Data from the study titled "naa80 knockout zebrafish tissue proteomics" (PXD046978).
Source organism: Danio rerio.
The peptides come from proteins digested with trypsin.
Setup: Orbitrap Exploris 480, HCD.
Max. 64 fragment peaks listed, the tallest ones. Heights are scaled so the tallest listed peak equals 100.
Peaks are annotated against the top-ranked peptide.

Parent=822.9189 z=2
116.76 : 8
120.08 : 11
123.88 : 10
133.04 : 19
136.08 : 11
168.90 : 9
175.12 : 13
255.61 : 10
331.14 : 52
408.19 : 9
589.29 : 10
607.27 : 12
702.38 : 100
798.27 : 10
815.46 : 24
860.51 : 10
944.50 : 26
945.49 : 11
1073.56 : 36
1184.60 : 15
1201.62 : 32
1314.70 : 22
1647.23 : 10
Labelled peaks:
- 175.12: y1 +R
- 702.38: y6
- 815.46: y7 +I
- 944.50: y8 +E
- 1073.56: y9 +E
- 1201.62: y10 +Q
- 1314.70: y11 +L
- 331.14: b3 +LGC[Carbamidomethyl]
- 1184.60: y10-17
- 133.04: C(cam) immonium
Top hit: LGC[Carbamidomethyl]LQEEIPTDTLR 0.99
Monoisotopic mass: 1643.8189 Da | Error: +2.7 ppm | Bonds covered: 7 of 13 | Species: Danio rerio | Stretches of unproven order: L1-C3, P9-L13